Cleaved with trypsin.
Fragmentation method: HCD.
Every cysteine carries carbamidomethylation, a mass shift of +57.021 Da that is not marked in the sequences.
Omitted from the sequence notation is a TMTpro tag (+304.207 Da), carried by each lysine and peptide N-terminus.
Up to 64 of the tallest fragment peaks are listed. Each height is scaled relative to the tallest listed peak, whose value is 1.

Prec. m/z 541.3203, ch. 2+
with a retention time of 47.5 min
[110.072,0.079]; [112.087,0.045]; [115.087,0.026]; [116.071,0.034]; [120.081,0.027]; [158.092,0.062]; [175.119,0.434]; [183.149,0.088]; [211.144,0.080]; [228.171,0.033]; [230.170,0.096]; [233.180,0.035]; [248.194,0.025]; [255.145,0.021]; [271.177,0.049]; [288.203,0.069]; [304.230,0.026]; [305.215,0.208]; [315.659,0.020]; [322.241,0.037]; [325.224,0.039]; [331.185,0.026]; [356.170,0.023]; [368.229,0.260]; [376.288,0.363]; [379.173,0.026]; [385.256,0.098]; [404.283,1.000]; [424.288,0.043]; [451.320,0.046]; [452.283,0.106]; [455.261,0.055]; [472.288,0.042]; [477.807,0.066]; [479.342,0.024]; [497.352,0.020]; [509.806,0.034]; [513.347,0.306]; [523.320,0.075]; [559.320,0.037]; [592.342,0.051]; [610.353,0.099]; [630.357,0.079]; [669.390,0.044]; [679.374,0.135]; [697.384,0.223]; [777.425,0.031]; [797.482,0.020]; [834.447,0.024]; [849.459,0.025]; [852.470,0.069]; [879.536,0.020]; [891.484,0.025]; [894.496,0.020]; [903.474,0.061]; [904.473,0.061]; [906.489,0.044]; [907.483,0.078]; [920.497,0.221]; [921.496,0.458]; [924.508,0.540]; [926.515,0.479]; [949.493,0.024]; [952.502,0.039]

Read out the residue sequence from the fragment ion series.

Precursor m/z 541.3203 at 2+ works out to 1080.626 Da neutral mass.

y series from the C-terminal end, starting value H2O + H+ (19.018):
y1 175.119: +156.101 = R
y2 288.203: +113.084 = L/I
y3 385.256: +97.053 = P
y4 472.288: +87.032 = S
y5 559.320: +87.032 = S
y6 630.357: +71.037 = A
Remainder from the last y ion to MH+: 451.28 = F with the terminal +304.21

b ions in order from the N-terminus, measured from a proton (1.007):
b1 452.283: +451.276 = F with the terminal +304.21
b2 523.320: +71.037 = A
b3 610.353: +87.033 = S
b4 697.384: +87.031 = S
The last b ion falls 366.24 short of MH+ minus water, which corresponds to residues not identified by this step

The peptide that matches is FASSPLR, with a calculated mass of 1080.625 Da. The ladders do not distinguish L from I.

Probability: 99%
Assigned peaks: imm R-17 at 112.087; imm F at 120.081; y1-17 at 158.092; y1 at 175.119; y2-17 at 271.177; y2 at 288.203; intact tag at 305.215; y3-17 at 368.229; y3 at 385.256; a1 at 424.288; b1 at 452.283; y4-17 at 455.261; y4 at 472.288; b2 at 523.320; y5 at 559.320; b3-18 at 592.342; b3 at 610.353; y6 at 630.357; a4 at 669.390; b4-18 at 679.374; b4 at 697.384